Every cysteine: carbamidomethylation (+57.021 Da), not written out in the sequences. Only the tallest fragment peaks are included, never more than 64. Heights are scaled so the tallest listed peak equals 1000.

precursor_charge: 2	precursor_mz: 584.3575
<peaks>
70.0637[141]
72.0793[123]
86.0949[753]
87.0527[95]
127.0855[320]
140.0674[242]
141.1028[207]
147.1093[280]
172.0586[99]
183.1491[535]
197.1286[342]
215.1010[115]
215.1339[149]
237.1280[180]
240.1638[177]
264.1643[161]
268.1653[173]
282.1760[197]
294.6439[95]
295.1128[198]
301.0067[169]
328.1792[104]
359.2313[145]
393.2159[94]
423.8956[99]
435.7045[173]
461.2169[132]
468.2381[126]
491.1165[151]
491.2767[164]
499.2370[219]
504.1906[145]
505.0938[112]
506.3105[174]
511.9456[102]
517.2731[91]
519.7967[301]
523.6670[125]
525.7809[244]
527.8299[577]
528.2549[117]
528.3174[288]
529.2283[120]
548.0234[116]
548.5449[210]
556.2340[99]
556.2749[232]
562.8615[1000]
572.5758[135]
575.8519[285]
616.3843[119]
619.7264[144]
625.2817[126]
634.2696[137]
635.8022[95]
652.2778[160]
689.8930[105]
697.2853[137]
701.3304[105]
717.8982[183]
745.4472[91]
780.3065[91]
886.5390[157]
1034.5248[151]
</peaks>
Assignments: none
Best candidate: unidentified
Observed mass: 1166.700 Da

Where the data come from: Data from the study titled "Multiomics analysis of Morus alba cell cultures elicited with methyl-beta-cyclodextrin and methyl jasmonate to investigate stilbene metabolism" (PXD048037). The sample originates from Morus alba. Peptides were produced with trypsin as the protease. Instrument: 6550 iFunnel Q-TOF LC/MS; fragmentation: CID.